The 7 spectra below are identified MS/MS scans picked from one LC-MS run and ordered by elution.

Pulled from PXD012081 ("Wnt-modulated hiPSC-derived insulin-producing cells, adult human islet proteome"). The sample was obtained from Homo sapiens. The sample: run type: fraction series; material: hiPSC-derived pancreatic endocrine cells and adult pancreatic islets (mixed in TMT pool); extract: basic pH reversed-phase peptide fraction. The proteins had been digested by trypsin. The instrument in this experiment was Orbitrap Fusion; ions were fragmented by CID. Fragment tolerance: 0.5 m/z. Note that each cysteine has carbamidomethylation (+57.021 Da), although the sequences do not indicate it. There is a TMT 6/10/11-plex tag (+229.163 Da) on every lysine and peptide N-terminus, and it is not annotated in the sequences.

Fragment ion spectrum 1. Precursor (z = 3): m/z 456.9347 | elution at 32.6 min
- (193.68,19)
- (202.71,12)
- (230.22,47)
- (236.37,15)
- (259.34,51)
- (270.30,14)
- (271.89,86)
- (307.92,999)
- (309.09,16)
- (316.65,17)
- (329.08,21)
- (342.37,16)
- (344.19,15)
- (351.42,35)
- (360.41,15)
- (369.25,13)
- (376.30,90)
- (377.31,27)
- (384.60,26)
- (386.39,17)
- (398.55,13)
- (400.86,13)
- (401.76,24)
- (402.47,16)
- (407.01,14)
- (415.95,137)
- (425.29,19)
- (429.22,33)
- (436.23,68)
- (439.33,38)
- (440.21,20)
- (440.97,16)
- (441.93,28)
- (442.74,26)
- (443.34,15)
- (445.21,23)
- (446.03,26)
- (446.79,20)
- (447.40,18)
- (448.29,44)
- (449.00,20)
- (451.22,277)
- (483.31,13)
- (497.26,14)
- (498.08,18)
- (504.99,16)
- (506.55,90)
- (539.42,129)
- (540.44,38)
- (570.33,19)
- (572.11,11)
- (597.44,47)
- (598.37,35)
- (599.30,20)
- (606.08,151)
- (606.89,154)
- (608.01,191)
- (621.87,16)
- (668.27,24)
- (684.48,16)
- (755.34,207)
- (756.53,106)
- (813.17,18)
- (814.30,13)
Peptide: RLDSEYK, 0.98
Cleavages seen: 4 of 6; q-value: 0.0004
Marked peaks:
376.30 y1
539.42 y2
668.27 y3
755.34 y4
307.92 b3 2+
351.42 b4 2+
415.95 b5 2+
597.44 b3-NH3
451.22 precursor-H2O 3+
377.31 y1 iso1
540.44 y2 iso1
756.53 y4 iso1

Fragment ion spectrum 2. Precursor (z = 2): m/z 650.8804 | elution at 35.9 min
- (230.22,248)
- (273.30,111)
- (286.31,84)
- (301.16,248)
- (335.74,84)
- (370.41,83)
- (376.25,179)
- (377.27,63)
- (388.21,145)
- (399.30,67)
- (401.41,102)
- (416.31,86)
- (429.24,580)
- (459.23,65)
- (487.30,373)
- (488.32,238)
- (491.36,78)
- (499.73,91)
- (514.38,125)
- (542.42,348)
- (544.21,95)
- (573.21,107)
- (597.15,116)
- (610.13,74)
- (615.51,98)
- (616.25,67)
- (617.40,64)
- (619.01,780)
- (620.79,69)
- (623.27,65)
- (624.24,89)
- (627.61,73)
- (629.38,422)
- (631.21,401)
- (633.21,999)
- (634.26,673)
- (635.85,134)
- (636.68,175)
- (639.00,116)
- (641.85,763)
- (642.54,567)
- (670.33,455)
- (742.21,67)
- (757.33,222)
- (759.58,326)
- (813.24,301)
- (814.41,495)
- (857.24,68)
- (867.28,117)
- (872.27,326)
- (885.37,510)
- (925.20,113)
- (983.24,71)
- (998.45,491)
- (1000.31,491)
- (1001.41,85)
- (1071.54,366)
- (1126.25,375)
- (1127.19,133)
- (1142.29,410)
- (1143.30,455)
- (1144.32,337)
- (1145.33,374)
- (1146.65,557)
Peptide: AQLQSQLQR, 0.99
Cleavages seen: 7 of 8; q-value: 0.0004
Marked peaks:
416.31 y3
544.21 y4
631.21 y5
759.58 y6
872.27 y7
1000.31 y8
301.16 b1
429.24 b2
542.42 b3
670.33 b4
757.33 b5
885.37 b6
998.45 b7
399.30 y3-NH3
742.21 y6-NH3
983.24 y8-NH3
867.28 b6-H2O
514.38 a3
857.24 a6
641.85 precursor-H2O 2+
1001.41 y8 iso1

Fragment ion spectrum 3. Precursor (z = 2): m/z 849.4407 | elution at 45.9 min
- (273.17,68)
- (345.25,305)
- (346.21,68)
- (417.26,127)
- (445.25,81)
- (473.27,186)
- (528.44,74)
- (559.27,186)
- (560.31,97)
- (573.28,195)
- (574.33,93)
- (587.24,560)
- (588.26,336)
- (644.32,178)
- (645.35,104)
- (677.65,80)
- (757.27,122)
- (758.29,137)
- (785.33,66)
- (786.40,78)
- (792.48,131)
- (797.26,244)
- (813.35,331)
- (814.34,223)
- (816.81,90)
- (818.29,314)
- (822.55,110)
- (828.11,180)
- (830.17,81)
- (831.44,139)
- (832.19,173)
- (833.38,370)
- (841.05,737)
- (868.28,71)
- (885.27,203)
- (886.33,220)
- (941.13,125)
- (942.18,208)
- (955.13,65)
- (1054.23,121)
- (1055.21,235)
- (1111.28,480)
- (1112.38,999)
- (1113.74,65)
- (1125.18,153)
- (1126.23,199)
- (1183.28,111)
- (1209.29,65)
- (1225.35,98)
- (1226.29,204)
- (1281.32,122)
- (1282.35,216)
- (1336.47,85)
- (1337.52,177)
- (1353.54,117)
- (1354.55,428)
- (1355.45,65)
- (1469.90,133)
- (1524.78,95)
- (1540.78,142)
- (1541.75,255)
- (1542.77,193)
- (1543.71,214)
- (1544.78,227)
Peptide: DQNPEQLAGVGQGR, 0.99
Cleavages seen: 8 of 13; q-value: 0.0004
Marked peaks:
417.26 y4
573.28 y6
644.32 y7
757.27 y8
885.27 y9
1111.28 y11
1225.35 y12
1353.54 y13
677.65 y13 2+
345.25 b1
473.27 b2
587.24 b3
813.35 b5
868.28 y9-NH3
445.25 a2
559.27 a3
785.33 a5
574.33 y6 iso1
814.34 b5 iso1

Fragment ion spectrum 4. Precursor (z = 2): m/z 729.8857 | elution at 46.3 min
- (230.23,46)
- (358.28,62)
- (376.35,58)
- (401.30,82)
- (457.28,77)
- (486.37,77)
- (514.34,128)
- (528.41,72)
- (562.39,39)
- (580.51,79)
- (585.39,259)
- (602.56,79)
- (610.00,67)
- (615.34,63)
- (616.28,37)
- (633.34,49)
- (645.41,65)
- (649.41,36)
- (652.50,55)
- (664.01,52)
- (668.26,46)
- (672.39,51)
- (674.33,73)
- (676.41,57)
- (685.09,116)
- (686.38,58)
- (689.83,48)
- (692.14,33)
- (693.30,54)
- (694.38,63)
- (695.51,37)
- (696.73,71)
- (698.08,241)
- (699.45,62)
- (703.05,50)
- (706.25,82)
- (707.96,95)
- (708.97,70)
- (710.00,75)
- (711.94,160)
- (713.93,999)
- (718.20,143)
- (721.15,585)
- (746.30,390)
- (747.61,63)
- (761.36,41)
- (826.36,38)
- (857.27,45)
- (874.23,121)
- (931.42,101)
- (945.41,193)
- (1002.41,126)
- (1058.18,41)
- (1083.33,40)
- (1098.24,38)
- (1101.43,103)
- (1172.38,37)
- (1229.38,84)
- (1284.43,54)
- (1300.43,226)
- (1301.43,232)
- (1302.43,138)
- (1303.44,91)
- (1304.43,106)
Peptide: GNLAQPGGSSWR, 0.99
Cleavages seen: 5 of 11; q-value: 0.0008
Marked peaks:
649.41 y6
746.30 y7
874.23 y8
945.41 y9
401.30 b2
514.34 b3
585.39 b4
486.37 a3
721.15 precursor-H2O 2+

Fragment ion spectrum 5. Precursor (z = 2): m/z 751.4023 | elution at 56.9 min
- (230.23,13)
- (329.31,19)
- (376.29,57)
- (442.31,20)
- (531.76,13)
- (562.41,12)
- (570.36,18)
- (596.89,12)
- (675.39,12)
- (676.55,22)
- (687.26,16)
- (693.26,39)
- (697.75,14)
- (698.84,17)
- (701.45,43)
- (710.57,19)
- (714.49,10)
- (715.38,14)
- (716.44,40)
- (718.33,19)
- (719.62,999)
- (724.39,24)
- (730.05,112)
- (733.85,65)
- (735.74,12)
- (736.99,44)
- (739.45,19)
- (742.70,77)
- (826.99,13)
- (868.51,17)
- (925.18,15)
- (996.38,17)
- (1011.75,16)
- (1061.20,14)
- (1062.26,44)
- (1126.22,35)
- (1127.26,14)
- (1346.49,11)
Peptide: M[Oxidation]EASYLADK, 0.90
Cleavages seen: 1 of 8; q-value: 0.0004
Marked peaks:
376.29 y1
1126.22 b8
1127.26 b8 iso1

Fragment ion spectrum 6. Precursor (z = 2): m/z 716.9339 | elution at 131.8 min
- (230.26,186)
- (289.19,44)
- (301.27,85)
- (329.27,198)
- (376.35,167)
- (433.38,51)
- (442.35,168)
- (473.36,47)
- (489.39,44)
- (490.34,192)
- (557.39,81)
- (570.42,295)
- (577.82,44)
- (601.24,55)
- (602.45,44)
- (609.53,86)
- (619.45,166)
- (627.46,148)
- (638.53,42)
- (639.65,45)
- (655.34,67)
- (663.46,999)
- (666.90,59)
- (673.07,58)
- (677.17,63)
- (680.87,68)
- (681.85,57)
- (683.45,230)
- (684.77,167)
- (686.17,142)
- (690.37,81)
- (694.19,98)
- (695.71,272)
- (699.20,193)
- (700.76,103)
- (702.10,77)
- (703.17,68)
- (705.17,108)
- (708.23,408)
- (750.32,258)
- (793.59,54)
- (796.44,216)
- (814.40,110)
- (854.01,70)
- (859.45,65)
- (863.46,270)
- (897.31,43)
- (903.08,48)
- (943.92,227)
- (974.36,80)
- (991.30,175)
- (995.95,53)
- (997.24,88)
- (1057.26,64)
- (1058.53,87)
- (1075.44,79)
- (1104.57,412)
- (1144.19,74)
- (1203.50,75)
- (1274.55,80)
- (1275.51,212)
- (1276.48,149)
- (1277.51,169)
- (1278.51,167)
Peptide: VLQLMENK, 0.99
Cleavages seen: 7 of 7; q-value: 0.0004
Marked peaks:
376.35 y1
490.34 y2
619.45 y3
750.32 y4
863.46 y5
1104.57 y7
329.27 b1
442.35 b2
570.42 b3
683.45 b4
814.40 b5
473.36 y2-NH3
601.24 y3-H2O
796.44 b5-H2O
301.27 a1
708.23 precursor-H2O 2+

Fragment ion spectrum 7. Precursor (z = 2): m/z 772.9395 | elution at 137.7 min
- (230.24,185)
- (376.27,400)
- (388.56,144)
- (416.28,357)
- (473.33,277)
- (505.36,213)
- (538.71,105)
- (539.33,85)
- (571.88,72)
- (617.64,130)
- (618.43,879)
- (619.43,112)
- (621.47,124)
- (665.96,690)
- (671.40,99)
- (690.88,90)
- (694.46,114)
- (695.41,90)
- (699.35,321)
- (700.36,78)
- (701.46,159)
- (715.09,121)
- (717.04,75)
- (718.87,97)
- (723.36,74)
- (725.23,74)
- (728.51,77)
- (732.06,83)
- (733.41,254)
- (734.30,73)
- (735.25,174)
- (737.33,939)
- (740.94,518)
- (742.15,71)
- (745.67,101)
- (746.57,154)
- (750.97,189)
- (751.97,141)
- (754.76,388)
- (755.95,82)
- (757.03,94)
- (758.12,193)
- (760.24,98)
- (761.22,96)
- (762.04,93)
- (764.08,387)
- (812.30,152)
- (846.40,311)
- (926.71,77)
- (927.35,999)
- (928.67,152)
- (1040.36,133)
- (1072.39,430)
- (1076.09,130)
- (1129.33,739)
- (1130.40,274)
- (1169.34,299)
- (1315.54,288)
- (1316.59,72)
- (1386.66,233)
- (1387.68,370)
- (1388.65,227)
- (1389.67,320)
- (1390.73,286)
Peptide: WGPELDIEK, 0.99
Cleavages seen: 7 of 8; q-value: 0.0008
Marked peaks:
376.27 y1
505.36 y2
618.43 y3
733.41 y4
846.40 y5
1072.39 y7
1129.33 y8
416.28 b1
473.33 b2
699.35 b4
812.30 b5
927.35 b6
1040.36 b7
671.40 a4
764.08 precursor-H2O 2+
619.43 y3 iso1
700.36 b4 iso1
734.30 y4 iso1
1130.40 y8 iso1